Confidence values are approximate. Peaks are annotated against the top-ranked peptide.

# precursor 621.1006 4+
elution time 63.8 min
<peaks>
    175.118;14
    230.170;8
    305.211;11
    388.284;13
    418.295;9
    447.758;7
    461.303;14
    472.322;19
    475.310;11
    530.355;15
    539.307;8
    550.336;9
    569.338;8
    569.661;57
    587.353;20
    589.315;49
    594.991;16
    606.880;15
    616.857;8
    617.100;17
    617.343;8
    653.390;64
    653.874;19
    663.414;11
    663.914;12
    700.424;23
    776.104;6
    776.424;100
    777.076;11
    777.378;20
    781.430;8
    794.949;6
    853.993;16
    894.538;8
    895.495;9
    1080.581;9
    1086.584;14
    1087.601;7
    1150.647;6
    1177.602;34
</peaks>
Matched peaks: y6^2 (550.336), y7^2 (606.880), y8^2 (663.414), b2 (539.307), b4 (781.430), b5 (895.495), prec-NH3^4 (616.857), tag ion (305.211), y8^2 M+1 (663.914)
Hits:
- (tmtpro)-FSLENNFLLQHNIRK(tmtpro) 90%
Mods: a TMTpro tag on the N-terminus and a TMTpro tag on K15
Chemical formula: C101[13C]14H183N27[15N]4O29
Calculated mass: 2480.4149 Da
Precursor mass error: -16.7 ppm
Matched intensity: 13%
Backbone bonds with an ion: 6 of 14
Measured neutral mass: 2480.373 Da
Residues the ladder does not order: F1-S2, L3-E4, N6-F7, Q10-K15

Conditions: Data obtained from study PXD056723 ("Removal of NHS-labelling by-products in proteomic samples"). Species listed for the study: Homo sapiens and Bos taurus. Conditions of this sample: strain: Expi293; material: cell line tryptic peptides; treatment: Tris quench. Protein digestion was performed with trypsin. Spectra were acquired by HCD fragmentation; the instrument was Orbitrap Ascend.